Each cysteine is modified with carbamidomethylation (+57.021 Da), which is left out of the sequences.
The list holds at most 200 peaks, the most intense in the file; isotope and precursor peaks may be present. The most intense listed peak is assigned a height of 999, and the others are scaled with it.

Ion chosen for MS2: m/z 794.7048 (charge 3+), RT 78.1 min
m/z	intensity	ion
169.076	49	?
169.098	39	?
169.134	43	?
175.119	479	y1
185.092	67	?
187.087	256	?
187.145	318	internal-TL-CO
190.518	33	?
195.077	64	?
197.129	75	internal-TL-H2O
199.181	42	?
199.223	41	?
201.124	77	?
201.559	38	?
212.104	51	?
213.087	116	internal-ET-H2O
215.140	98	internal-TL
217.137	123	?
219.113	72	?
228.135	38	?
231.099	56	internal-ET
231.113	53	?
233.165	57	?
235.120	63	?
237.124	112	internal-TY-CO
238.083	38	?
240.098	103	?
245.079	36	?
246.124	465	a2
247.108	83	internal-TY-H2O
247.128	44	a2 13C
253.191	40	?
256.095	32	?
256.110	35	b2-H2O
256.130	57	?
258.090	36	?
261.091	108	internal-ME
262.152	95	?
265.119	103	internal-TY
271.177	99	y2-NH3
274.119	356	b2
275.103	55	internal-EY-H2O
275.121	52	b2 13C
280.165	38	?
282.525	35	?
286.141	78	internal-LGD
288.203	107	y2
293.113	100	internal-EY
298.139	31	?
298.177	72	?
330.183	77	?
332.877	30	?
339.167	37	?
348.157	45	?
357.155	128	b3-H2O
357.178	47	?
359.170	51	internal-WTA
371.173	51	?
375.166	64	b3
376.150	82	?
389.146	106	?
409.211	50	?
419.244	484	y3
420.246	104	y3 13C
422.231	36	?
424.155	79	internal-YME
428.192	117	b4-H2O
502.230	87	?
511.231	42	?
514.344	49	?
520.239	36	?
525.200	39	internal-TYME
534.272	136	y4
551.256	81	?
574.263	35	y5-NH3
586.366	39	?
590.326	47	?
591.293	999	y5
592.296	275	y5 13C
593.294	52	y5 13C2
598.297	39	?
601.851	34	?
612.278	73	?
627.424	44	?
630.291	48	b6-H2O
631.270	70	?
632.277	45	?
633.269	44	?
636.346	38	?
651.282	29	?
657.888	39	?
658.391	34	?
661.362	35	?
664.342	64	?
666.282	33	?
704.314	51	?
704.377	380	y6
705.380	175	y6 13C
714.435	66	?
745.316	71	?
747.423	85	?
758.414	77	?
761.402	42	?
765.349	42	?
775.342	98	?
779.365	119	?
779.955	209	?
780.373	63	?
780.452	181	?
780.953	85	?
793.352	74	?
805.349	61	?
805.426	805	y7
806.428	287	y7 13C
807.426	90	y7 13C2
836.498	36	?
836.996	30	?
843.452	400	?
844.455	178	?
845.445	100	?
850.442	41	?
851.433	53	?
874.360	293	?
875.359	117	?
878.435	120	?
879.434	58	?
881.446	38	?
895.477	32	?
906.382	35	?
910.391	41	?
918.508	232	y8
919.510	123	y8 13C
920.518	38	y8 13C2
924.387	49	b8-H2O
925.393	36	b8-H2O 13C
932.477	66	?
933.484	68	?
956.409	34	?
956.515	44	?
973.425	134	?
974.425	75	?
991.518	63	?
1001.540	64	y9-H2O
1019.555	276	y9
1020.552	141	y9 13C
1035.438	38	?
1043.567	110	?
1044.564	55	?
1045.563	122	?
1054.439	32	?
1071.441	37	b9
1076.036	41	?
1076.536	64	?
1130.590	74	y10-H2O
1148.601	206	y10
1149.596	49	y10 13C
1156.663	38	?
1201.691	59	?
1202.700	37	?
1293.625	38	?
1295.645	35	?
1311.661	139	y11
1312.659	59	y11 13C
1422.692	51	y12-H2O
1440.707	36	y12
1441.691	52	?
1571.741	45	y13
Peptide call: SWTATTYMEYETLTLGDMIR
Probability: 0.99
Precursor mass error: +0.3 ppm
Intensity explained: 54%
Backbone bonds with an ion: 15 of 19

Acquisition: Material from Homo sapiens was analysed. Sample details: strain: MDA-MB-231; material: conditioned medium (secretome); health: breast cancer; time: 48 h conditioning. Digested with trypsin. The data come from Q Exactive HF.